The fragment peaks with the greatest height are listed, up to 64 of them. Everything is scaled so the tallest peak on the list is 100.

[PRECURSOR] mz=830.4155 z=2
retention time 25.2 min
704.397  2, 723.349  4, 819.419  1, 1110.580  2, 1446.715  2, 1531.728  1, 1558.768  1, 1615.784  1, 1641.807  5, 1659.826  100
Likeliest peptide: TIGYDYKDINDSKK (0.90)
Molecular formula: C73H114N18O26
Calculated monoisotopic mass: 1658.8152 Da
Precursor mass error: +0.8 ppm
Intensity explained: 92%
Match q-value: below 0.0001
Protein match: RHS repeat protein (D1632_08815, A0A3M7LCD3)
Residues the ladder does not order: G3-D5, Y6-K7, I9-K14
Fragment assignments: {"704.397": "y6", "723.349": "y12++", "819.419": "y7", "1110.580": "y9", "1558.768": "y13", "1659.826": "precursor"}

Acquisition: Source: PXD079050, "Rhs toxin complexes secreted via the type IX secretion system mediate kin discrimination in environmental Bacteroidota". The sample was obtained from Chryseobacterium nematophagum. Recorded for this sample: material: culture supernatant (secreted proteins); genotype: wild type; time: overnight culture; extract: TCA precipitation. The enzyme used for digestion was trypsin. Data acquired on timsTOF HT.